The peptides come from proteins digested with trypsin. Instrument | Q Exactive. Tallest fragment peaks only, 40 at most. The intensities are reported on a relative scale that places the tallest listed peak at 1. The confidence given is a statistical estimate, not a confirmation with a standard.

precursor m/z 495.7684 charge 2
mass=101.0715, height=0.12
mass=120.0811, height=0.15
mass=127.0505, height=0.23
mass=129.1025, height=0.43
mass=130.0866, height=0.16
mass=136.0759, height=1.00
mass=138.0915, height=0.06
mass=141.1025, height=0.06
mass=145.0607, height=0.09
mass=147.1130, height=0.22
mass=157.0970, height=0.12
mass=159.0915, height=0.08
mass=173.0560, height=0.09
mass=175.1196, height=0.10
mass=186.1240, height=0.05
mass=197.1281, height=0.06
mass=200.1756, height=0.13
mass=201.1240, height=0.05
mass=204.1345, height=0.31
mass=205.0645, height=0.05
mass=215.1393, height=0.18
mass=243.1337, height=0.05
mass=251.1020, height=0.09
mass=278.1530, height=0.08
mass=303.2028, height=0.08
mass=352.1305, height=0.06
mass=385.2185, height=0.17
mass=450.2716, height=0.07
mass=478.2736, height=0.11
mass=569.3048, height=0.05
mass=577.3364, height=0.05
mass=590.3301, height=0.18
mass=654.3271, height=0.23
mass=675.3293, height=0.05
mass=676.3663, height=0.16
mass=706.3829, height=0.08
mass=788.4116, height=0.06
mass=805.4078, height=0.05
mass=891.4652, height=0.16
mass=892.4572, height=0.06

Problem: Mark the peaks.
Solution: 147.1130 = y(1), 278.1530 = y(2), 478.2736 = y(4), 577.3364 = y(5), 706.3829 = y(6), 891.4652 = y(8), 157.0970 = b(2), 130.0866 = y(1)-NH3, 129.1025 = a(2), 101.0715 = immonium Q

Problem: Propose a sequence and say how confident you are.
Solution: VGQQ(+0.98)VSLMK - probable, 95% or VGQ(+0.98)QVSLMK - unlikely, 5%

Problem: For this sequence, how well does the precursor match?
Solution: m/z calculated: 495.7681. Resulting error: +0.7 ppm.

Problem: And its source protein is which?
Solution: Large ribosomal subunit assembly factor BipA (bipA, O07631), residues 235 to 243.